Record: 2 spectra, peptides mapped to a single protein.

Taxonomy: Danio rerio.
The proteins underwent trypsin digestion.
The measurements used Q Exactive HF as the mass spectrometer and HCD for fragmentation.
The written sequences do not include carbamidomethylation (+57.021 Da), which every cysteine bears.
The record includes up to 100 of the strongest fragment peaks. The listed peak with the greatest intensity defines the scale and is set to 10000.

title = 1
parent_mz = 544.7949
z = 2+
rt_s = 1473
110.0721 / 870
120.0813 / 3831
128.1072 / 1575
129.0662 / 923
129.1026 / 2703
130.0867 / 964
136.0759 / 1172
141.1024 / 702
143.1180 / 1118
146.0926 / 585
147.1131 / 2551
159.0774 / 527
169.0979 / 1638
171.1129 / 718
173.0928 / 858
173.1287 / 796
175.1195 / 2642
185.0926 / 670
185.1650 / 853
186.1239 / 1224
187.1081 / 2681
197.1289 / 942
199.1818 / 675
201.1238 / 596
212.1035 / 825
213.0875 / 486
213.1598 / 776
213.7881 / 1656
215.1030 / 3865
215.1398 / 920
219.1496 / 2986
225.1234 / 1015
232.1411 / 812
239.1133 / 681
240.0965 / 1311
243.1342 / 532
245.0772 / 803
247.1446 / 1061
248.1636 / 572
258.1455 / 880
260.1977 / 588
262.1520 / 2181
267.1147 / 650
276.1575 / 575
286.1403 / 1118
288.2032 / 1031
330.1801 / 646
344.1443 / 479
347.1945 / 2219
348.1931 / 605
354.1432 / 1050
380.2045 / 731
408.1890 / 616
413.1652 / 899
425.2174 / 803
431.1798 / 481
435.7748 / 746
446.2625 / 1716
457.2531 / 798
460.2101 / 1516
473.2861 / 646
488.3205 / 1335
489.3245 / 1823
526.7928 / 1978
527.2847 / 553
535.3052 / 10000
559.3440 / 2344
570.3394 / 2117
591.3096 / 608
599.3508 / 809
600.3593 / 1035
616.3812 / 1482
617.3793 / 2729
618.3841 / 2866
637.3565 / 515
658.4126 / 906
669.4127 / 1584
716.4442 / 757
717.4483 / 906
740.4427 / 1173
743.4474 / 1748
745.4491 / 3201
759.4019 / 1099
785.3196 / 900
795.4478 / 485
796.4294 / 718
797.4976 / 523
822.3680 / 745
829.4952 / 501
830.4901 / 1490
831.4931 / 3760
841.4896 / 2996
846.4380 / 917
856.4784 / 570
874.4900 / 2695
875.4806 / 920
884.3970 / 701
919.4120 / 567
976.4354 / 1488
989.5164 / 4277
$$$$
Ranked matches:
1. VDESVLVAEK | near certain, 99%
Peak labels:
* 147.1131 = y1
* 276.1575 = y2
* 347.1945 = y3
* 446.2625 = y4
* 559.3440 = y5
* 658.4126 = y6
* 745.4491 = y7
* 874.4900 = y8
* 989.5164 = y9
* 215.1030 = b2
* 344.1443 = b3
* 431.1798 = b4
* 129.1026 = y1-18
* 130.0867 = y1-17
* 258.1455 = y2-18
* 856.4784 = y8-18
* 413.1652 = b4-18
* 187.1081 = a2

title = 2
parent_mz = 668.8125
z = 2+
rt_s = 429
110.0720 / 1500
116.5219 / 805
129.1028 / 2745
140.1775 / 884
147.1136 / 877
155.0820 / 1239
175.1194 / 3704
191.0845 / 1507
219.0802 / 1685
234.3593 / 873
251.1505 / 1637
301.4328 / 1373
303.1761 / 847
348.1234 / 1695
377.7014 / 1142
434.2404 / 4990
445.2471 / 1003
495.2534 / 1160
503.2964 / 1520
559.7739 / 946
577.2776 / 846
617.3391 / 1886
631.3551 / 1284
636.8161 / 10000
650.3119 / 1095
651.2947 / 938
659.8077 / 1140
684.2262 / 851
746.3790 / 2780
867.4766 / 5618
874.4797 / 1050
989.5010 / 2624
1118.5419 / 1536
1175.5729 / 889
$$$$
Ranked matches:
1. M[Oxidation]AEDKDQSIQR | near certain, 99%
Peak labels:
* 175.1194 = y1
* 303.1761 = y2
* 503.2964 = y4
* 631.3551 = y5
* 746.3790 = y6
* 874.4797 = y7
* 989.5010 = y8
* 495.2534 = y8^2
* 1118.5419 = y9
* 559.7739 = y9^2
* 219.0802 = b2
* 348.1234 = b3
* 155.0820 = b2-64
* 191.0845 = a2
* 636.8161 = precursor-64^2
* 659.8077 = precursor-18^2

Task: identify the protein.
Aldehyde oxidase 6 (aox6, F1Q5R8).

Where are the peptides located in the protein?
MAEDKDQSIQR (221-231), VDESVLVAEK (875-884).

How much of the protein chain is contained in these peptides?
The peptides include 21 of the 1338 residues of the protein (2%).